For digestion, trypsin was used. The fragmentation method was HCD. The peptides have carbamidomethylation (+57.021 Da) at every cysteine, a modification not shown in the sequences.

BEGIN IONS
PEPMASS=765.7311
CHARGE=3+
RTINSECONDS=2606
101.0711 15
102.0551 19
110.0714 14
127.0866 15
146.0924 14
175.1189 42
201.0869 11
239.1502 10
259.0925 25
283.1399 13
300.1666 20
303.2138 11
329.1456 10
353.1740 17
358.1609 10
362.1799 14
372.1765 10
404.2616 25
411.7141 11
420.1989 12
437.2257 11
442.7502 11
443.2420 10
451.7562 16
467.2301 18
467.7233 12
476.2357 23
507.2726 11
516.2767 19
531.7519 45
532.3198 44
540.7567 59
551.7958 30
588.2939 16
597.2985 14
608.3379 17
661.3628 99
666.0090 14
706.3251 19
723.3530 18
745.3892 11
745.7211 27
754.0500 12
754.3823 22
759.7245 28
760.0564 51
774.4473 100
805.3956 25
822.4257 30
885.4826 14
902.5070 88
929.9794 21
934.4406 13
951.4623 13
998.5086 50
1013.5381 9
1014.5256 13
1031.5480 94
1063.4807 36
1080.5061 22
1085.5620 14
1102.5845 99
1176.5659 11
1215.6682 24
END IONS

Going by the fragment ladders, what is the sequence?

For the precursor at m/z 765.7311 in charge state 3+, the neutral mass is 2294.171 Da.

We read the y series from the C-terminus, starting from water plus a proton (19.018):
y1 175.1189: +156.1011 = R
y2 303.2138: +128.0949 = K
y3 404.2616: +101.0478 = T
y4 532.3198: +128.0582 = Q
y5 661.3628: +129.0430 = E
y6 774.4473: +113.0845 = L/I
y7 902.5070: +128.0597 = Q
y8 1031.5480: +129.0410 = E
y9 1102.5845: +71.0365 = A
y10 1215.6682: +113.0837 = L/I
Gap from the last y ion to MH+: 1079.51 = residues left unassigned

The b ions, taken from the N-terminus, build up from a proton (1.007):
b2 300.1666: +299.1593 = a mass that would fit L/I + W
b3 437.2257: +137.0591 = H
b(n) 723.3530: +286.1273 = residues left unassigned
b(n) 822.4257: +99.0727 = V
b(n) 951.4623: +129.0366 = E
b(n) 1080.5061: +129.0438 = E

Combined: [299.1593]H[286.1273]VEELAEQLEQTKR. These steps give only the mass of each gap. Any L could be I.

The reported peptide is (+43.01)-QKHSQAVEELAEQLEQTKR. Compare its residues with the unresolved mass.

299.1593 = (+43.01)-QK (calculated 299.159)
286.1273 = SQA (calculated 286.128)
The peptide's calculated mass is 2294.161 Da.

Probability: 99%
Peaks accounted for:
y1: 175.1189
y2: 303.2138
y3: 404.2616
y4: 532.3198
y5: 661.3628
y6: 774.4473
y7: 902.5070
y7^2: 451.7562
y8: 1031.5480
y8^2: 516.2767
y9: 1102.5845
y9^2: 551.7958
y10: 1215.6682
y10^2: 608.3379
y16^2: 929.9794
y17^2: 998.5086
y17^3: 666.0090
b2: 300.1666
b3: 437.2257
b6: 723.3530
b6^2: 362.1799
b7: 822.4257
b7^2: 411.7141
b8: 951.4623
b8^2: 476.2357
b9: 1080.5061
b9^2: 540.7567
b10^2: 597.2985
y7-NH3: 885.4826
y7-H2O^2: 442.7502
y7-NH3^2: 443.2420
y8-H2O: 1013.5381
y8-NH3: 1014.5256
y8-H2O^2: 507.2726
y9-NH3: 1085.5620
b2-NH3: 283.1399
b3-NH3: 420.1989
b6-NH3: 706.3251
b6-H2O^2: 353.1740
b7-NH3: 805.3956
b8-NH3: 934.4406
b8-H2O^2: 467.2301
b8-NH3^2: 467.7233
b9-NH3: 1063.4807
b9-H2O^2: 531.7519
b10-NH3: 1176.5659
b10-H2O^2: 588.2939
p-H2O^3: 759.7245
p-NH3^3: 760.0564
internal AE: 201.0869
internal EE: 259.0925
internal AEQ: 329.1456
internal VEE: 358.1609
internal EEL: 372.1765
imm(Q): 101.0711
imm(E): 102.0551
imm(H): 110.0714